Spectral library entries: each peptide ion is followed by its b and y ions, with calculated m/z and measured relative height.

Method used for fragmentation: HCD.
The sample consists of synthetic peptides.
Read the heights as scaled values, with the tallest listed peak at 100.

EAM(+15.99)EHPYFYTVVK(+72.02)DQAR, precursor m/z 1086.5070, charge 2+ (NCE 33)
BEGIN PEAKS
  (1558.790 100%) <y12>
  (374.215 27%) <y3>
  (1298.674 18%) <y10>
  (1151.605 17%) <y9>
  (614.224 15%) <b5>
  (1461.737 13%) <y11>
  (988.542 12%) <y8>
  (788.426 10%) <y6>
  (689.358 7%) <y5>
  (175.119 7%) <y1>
  (887.495 7%) <y7>
  (348.122 7%) <b3>
  (1695.849 4%) <y13>
  (489.242 4%) <y4>
  (477.165 4%) <b4>
  (848.428 3%) <y13²⁺>
  (246.156 2%) <y2>
  (201.087 2%) <b2>
  (874.340 2%) <b7>
  (1021.408 1%) <b8>
  (779.899 1%) <y12²⁺>
  (711.277 1%) <b6>
  (1824.891 1%) <y14>
  (912.949 1%) <y14²⁺>
  (1021.986 1%) <y16²⁺>
  (1483.656 1%) <b12>
END PEAKS

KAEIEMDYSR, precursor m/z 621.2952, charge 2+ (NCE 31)
BEGIN PEAKS
  (175.119 100%) <y1>
  (1113.488 86%) <y9>
  (1042.451 65%) <y8>
  (671.282 51%) <y5>
  (913.408 46%) <y7>
  (800.324 41%) <y6>
  (425.214 36%) <y3>
  (329.182 24%) <b3>
  (262.151 14%) <y2>
  (200.139 14%) <b2>
  (540.241 11%) <y4>
  (571.309 11%) <b5>
  (817.376 10%) <b7>
  (442.266 9%) <b4>
  (1067.471 2%) <b9>
  (702.349 1%) <b6>
END PEAKS

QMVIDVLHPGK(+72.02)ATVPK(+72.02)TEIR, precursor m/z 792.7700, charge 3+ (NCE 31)
BEGIN PEAKS
  (815.462 100%) <y6>
  (1440.806 60%) <y12>
  (260.106 55%) <b2>
  (781.424 51%) <b14²⁺>
  (720.906 46%) <y12²⁺>
  (408.235 45%) <y6²⁺>
  (1059.102 43%) <y18²⁺>
  (288.203 40%) <y2>
  (359.175 38%) <b3>
  (175.119 37%) <y1>
  (953.026 36%) <y16²⁺>
  (1009.568 30%) <y17²⁺>
  (845.978 25%) <y14²⁺>
  (789.436 23%) <y13²⁺>
  (1086.615 21%) <y9>
  (1015.578 18%) <y8>
  (895.512 18%) <y15²⁺>
  (914.531 14%) <y7>
  (417.246 10%) <y3>
  (518.293 8%) <y4>
  (1343.753 8%) <y11>
  (457.769 7%) <y7²⁺>
  (686.354 6%) <b6>
  (472.259 5%) <b4>
  (1124.622 5%) <y19²⁺>
  (209.126 4%) <y3²⁺>
  (1090.571 3%) <b10>
  (1290.688 3%) <b11>
  (1690.949 3%) <y14>
  (543.811 2%) <y9²⁺>
  (799.438 2%) <b7>
  (1577.865 1%) <y13>
END PEAKS